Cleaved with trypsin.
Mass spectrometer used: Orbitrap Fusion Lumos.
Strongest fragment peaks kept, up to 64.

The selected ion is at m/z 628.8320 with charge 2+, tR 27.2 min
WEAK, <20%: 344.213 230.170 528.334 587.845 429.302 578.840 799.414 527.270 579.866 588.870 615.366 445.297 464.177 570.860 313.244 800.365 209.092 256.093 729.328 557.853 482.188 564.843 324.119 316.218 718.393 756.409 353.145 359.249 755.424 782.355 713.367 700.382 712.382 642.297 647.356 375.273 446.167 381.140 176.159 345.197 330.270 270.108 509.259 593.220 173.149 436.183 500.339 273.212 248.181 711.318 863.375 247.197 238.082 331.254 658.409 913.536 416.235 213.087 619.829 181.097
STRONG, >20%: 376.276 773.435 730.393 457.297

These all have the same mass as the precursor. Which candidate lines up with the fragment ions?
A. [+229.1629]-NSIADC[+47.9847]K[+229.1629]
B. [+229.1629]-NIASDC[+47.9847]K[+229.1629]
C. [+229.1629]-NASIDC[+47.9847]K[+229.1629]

B, namely [+229.1629]-NIASDC[+47.9847]K[+229.1629].

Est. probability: 90%
Annotated peaks:
m/z 230.170: tag ion
m/z 316.218: a(1)
m/z 344.213: b(1)
m/z 359.249: y(1)-NH3
m/z 376.276: y(1)
m/z 429.302: a(2)
m/z 457.297: b(2)
m/z 500.339: a(3)
m/z 509.259: y(2)-H2O
m/z 527.270: y(2)
m/z 528.334: b(3)
m/z 615.366: b(4)
m/z 619.829: prec-H2O^2+
m/z 642.297: y(3)
m/z 711.318: y(4)-H2O
m/z 712.382: b(5)-H2O
m/z 713.367: b(5)-NH3
m/z 729.328: y(4)
m/z 730.393: b(5)
m/z 782.355: y(5)-H2O
m/z 800.365: y(5)
m/z 863.375: b(6)-H2O